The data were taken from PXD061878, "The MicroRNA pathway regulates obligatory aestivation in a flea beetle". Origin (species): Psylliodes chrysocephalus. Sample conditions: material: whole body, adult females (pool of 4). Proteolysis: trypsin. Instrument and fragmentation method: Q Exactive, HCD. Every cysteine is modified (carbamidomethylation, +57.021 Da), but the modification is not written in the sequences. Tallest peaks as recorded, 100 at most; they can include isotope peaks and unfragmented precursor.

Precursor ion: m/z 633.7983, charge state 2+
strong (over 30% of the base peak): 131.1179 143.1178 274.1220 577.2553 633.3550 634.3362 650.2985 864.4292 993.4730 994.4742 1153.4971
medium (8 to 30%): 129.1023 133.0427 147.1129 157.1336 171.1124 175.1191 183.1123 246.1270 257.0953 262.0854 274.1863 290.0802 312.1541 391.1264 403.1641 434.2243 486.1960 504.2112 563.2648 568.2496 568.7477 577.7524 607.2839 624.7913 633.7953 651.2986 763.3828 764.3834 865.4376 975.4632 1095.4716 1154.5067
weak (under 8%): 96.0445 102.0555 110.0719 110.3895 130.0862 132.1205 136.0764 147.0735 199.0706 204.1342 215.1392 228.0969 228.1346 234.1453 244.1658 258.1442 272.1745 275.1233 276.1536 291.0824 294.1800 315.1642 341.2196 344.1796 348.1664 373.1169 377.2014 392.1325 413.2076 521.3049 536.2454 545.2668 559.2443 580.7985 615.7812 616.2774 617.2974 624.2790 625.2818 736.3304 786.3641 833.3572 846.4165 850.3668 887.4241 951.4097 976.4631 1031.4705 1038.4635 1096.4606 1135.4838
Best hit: ICETLSEGTEK (prob. 99%)
Error: +0.9 ppm
Matched intensity: 64%
Cleavages seen: 10 of 10
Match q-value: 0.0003
Protein match: Glycogenin (PSYICH_LOCUS4187, A0A9P0CGW5)
Protein's organism: Psylliodes chrysocephalus
Observed mass: 1265.582 Da
Residues whose order the peaks leave open: none
Peak assignments: 102.0555 = E immonium; 129.1023 = y1-H2O; 130.0862 = y1-NH3; 133.0427 = C(cam) immonium; 147.1129 = y1; 215.1392 = internal-TL; 246.1270 = a2; 258.1442 = y2-H2O; 262.0854 = internal-CE-CO; 274.1220 = b2; 275.1233 = b2 M+1; 276.1536 = y2; 290.0802 = internal-CE; 291.0824 = internal-CE M+1; 344.1796 = internal-ETL; 373.1169 = internal-CET-H2O; 377.2014 = y3; 391.1264 = internal-CET; 392.1325 = internal-CET M+1; 403.1641 = b3; 434.2243 = y4; 486.1960 = b4-H2O; 504.2112 = b4; 563.2648 = y5; 568.2496 = y10-H2O++; 568.7477 = y10-H2O++ M+1; 577.2553 = y10++; 577.7524 = y10++ M+1; 617.2974 = b5; 624.7913 = p-H2O++; 633.7953 = p++; 650.2985 = y6; 651.2986 = y6 M+1; 763.3828 = y7; 764.3834 = y7 M+1; 846.4165 = y8-H2O; 864.4292 = y8; 865.4376 = y8 M+1; 975.4632 = y9-H2O; 976.4631 = y9-H2O M+1; 993.4730 = y9; 994.4742 = y9 M+1; 1135.4838 = y10-H2O; 1153.4971 = y10; 1154.5067 = y10 M+1